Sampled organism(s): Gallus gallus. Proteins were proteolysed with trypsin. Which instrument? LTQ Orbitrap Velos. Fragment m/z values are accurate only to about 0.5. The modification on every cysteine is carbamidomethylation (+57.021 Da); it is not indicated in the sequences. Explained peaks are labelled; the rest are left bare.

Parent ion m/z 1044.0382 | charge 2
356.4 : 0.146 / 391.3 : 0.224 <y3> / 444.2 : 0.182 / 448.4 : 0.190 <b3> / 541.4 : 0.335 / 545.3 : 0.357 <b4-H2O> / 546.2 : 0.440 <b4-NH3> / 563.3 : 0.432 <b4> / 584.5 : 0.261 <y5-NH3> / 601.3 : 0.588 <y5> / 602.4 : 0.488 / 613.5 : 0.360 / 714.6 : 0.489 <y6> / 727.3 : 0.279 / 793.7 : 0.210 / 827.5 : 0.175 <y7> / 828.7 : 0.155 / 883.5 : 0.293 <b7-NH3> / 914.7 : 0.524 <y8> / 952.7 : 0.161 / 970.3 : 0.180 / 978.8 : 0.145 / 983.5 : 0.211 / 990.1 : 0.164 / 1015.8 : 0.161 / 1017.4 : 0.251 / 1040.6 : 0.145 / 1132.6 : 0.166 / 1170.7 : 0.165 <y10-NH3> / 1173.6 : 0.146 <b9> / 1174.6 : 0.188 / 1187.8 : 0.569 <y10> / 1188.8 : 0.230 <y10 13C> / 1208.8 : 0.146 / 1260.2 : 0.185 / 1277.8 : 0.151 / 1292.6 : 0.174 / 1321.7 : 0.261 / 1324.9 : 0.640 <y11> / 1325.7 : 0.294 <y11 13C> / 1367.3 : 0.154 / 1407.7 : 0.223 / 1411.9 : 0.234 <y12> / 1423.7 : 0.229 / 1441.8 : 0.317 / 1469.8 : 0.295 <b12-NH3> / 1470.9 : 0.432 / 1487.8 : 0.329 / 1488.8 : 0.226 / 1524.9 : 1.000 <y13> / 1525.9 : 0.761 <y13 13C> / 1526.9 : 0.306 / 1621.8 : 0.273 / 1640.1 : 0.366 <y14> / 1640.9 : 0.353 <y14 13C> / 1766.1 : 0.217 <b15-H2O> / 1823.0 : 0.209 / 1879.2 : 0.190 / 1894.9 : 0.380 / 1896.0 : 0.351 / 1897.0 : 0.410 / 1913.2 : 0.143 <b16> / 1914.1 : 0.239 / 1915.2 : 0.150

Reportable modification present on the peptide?
Negative.

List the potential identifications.
QYRDLSHCLSLLPISER, 99%

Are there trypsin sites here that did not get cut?
The sequence shows 1: after R3.

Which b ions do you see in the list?
b3, b4, b9 and b16.